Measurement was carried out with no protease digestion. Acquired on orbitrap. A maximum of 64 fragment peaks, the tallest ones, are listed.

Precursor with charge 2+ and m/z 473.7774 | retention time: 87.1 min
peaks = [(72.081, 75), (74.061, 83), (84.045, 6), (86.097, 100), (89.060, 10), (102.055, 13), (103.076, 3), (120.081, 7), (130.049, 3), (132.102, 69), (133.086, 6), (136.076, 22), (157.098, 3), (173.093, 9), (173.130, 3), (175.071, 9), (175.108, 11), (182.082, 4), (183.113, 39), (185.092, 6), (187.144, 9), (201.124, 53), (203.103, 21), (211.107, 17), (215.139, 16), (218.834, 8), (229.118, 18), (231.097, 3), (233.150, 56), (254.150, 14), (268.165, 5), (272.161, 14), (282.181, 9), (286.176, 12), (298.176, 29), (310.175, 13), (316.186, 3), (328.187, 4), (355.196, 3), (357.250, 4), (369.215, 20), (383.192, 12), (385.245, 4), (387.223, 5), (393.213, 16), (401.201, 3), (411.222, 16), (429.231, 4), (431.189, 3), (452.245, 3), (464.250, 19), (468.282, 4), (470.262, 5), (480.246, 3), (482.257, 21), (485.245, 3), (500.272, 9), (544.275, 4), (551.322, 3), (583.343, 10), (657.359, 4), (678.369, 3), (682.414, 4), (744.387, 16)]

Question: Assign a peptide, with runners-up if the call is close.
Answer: EVVTALTTL
Probability correct: 99%

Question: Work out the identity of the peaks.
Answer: 132.102 y1 +L, 233.150 y2 +T, 229.118 b2 +EV, 328.187 b3 +V, 429.231 b4 +T, 500.272 b5 +A, 215.139 y2-H2O, 316.186 y3-H2O, 211.107 b2-H2O, 310.175 b3-H2O, 411.222 b4-H2O, 482.257 b5-H2O, 102.055 a1, 201.124 a2, 173.093 int(TA), 175.108 int(TT-CO), 185.092 int(TT-H2O), 203.103 int(TT), 254.150 int(VTA-H2O), 268.165 int(TAL-H2O), 272.161 int(VTA), 286.176 int(TAL), 385.245 int(VTAL), 387.223 int(TALT), 72.081 immonium V, 74.061 immonium T, 84.045 immonium E-H2O, 86.097 immonium L/I